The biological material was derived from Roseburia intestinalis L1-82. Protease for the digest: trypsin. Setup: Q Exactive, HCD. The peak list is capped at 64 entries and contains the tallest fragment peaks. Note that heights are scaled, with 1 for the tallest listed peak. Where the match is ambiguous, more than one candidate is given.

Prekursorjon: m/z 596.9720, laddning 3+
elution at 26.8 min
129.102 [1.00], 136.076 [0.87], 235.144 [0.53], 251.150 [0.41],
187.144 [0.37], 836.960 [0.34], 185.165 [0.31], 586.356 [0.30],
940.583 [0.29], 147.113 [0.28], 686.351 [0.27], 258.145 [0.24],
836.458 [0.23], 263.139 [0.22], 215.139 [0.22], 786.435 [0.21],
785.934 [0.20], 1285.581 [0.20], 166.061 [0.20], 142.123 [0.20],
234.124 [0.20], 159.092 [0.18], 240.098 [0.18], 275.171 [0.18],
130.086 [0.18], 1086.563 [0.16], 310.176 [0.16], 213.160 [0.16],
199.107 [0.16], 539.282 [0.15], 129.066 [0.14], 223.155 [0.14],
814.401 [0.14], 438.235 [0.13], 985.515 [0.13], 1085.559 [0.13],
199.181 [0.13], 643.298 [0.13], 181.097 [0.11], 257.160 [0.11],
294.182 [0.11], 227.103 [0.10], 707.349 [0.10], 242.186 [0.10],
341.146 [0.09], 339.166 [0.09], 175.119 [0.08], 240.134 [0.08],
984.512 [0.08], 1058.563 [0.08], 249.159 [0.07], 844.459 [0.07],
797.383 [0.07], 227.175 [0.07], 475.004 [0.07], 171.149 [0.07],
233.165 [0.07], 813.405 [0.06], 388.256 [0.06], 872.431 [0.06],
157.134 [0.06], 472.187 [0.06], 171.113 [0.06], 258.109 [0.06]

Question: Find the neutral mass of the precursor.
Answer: Neutral mass: 1787.894 Da; formula: (m/z − 1.00728) × 3.

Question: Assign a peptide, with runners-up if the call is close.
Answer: VYLKPENMQFTGAYK
Match confidence: 99%

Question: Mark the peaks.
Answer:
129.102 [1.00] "y1-H2O", 136.076 [0.87] "imm. Y", 235.144 [0.53] "a2", 251.150 [0.41] "unassigned",
187.144 [0.37] "unassigned", 836.960 [0.34] "unassigned", 185.165 [0.31] "unassigned", 586.356 [0.30] "unassigned",
940.583 [0.29] "unassigned", 147.113 [0.28] "y1", 686.351 [0.27] "y6", 258.145 [0.24] "unassigned",
836.458 [0.23] "unassigned", 263.139 [0.22] "b2", 215.139 [0.22] "unassigned", 786.435 [0.21] "unassigned",
785.934 [0.20] "unassigned", 1285.581 [0.20] "y11", 166.061 [0.20] "unassigned", 142.123 [0.20] "unassigned",
234.124 [0.20] "unassigned", 159.092 [0.18] "unassigned", 240.098 [0.18] "unassigned", 275.171 [0.18] "unassigned",
130.086 [0.18] "y1-NH3", 1086.563 [0.16] "unassigned", 310.176 [0.16] "y2", 213.160 [0.16] "unassigned",
199.107 [0.16] "unassigned", 539.282 [0.15] "y5", 129.066 [0.14] "unassigned", 223.155 [0.14] "unassigned",
814.401 [0.14] "unassigned", 438.235 [0.13] "y4", 985.515 [0.13] "unassigned", 1085.559 [0.13] "unassigned",
199.181 [0.13] "unassigned", 643.298 [0.13] "y11++", 181.097 [0.11] "unassigned", 257.160 [0.11] "unassigned",
294.182 [0.11] "unassigned", 227.103 [0.10] "unassigned", 707.349 [0.10] "y12++", 242.186 [0.10] "unassigned",
341.146 [0.09] "PEN internal", 339.166 [0.09] "unassigned", 175.119 [0.08] "unassigned", 240.134 [0.08] "unassigned",
984.512 [0.08] "unassigned", 1058.563 [0.08] "unassigned", 249.159 [0.07] "unassigned", 844.459 [0.07] "b7",
797.383 [0.07] "y7-NH3", 227.175 [0.07] "unassigned", 475.004 [0.07] "unassigned", 171.149 [0.07] "unassigned",
233.165 [0.07] "unassigned", 813.405 [0.06] "unassigned", 388.256 [0.06] "unassigned", 872.431 [0.06] "unassigned",
157.134 [0.06] "unassigned", 472.187 [0.06] "PENM internal", 171.113 [0.06] "unassigned", 258.109 [0.06] "unassigned"

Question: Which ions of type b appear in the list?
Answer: b2 and b7.

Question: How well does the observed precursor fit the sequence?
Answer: The theoretical m/z is 596.9712, which gives an error of +1.4 ppm.